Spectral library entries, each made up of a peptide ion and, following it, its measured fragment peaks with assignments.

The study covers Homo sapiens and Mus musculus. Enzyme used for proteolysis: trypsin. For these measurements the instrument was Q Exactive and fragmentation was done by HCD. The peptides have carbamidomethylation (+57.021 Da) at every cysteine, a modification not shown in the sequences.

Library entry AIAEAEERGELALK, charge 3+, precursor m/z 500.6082
101.071 47
102.055 63 immonium E
110.071 85
120.081 88
125.064 37
125.075 39
129.102 203 y1-H2O
130.086 177 y1-NH3
136.076 59
143.118 69
147.113 341 y1
157.134 857 a2
171.113 51
173.092 77 internal AE-CO
175.119 316
185.129 276 b2
185.165 141
197.129 36
199.108 42
201.088 98 internal AE
201.123 66
213.160 45
215.139 38 internal EL-CO
217.137 43
227.103 96
235.108 36
242.150 51
242.186 33 y2-H2O
243.134 33 internal EL
244.093 41
257.160 74
260.197 185 y2
274.187 999
300.155 65 internal GEL
326.172 50
331.236 41 y3
443.730 33
458.264 42 y8++
482.272 50
483.257 210
493.231 38
517.299 32
553.325 79
558.309 132 y10++
622.829 101 y11++
635.807 38
644.812 34
658.347 586 y12++
680.360 34
700.393 70
701.379 34
815.419 103
816.411 47
829.462 40
856.411 32
872.372 75
886.449 48
946.463 32
985.462 88
1028.497 50 a10
1056.497 194 b10
1141.590 55 a11
1142.576 43
1169.580 99 b11
Posterior probability: 99%